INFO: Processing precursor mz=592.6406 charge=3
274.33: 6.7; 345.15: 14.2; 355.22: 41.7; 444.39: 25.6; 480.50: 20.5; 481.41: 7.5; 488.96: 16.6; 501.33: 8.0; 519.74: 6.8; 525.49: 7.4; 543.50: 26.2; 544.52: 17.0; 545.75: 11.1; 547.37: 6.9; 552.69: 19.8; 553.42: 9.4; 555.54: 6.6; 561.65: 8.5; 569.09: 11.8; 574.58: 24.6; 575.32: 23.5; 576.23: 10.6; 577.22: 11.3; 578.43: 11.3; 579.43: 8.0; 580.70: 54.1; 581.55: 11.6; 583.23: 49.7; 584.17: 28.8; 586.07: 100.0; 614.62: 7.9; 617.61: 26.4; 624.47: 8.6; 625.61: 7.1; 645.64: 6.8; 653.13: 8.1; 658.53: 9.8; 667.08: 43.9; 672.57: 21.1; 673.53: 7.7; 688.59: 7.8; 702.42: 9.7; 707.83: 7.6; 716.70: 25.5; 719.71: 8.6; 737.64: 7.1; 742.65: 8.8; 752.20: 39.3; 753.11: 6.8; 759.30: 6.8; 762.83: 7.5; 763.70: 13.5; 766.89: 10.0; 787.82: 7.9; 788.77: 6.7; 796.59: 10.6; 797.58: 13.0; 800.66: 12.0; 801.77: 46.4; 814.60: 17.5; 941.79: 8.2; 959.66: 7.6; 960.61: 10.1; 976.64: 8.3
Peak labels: y2 (274.33) | y4 (444.39) | y5 (543.50) | y6 (672.57) | y7 (800.66) | b9 (976.64) | b9^2 (488.96) | b11^2 (617.61) | b12^2 (667.08) | b13^2 (716.70) | b14^2 (752.20) | b15^2 (801.77) | y5-H2O (525.49) | y14-H2O^2 (737.64) | y6+i (673.53)
ID: FHTVAYDAAQEVVAVR
Certainty: 99%
Formula: C80H122N22O24
Monoisotopic mass: 1774.9002 Da
Precursor mass error: -0.1 ppm
Matched intensity: 30%
Bonds covered: 7 of 15
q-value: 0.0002
Precursor neutral mass: 1774.900 Da
Residues the ladder does not order: F1-A9

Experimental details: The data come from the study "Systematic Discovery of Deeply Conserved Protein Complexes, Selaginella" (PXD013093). Biological source: Selaginella moellendorffii. Experimental condition: run type: fraction series; material: green tissue; extract: native protein extract, size exclusion chromatography; fraction: SEC fraction 05. Proteins were cut into peptides with trypsin. MS used: Orbitrap Fusion Lumos. Expect fragment mass errors of up to 0.5 m/z.